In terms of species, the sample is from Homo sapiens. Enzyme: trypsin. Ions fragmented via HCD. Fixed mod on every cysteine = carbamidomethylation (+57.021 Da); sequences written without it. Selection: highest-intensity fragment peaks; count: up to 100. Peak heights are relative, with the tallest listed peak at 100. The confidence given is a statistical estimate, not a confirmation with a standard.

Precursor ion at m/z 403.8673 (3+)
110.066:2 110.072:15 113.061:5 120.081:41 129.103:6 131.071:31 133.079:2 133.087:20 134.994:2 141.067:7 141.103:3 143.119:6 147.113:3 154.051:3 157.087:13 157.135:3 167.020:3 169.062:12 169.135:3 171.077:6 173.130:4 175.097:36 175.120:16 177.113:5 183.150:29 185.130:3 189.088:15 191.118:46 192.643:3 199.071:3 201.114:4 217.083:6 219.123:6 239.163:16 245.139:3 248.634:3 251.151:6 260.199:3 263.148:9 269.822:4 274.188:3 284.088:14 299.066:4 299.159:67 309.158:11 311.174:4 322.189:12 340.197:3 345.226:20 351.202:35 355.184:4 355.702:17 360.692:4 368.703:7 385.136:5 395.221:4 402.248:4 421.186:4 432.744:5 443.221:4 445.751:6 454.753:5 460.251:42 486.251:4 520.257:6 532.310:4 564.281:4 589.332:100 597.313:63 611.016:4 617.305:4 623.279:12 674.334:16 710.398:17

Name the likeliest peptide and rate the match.
EGDTPLHDAVR
Confidence in the match: 0.99

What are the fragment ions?
y5++ (299.159), y5 (597.313), y4 (460.251), y3 (345.226), y6++ (355.702), y6 (710.398), y1 (175.120), imm. H (110.072), b3-H2O (284.088), b2-H2O (169.062), y8-H2O++ (445.751), y8++ (454.753), b4-H2O (385.136), y7-H2O++ (395.221), y2 (274.188)

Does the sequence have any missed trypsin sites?
None were missed.

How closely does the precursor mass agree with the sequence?
Calculation gives m/z 403.8668, hence an error of +1.2 ppm.

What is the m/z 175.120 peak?
Ion y1 is the peak at m/z 175.120: the last residue (R), charge 1+.

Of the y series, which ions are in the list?
y1, y2, y3, y4, y5, y6 and y8.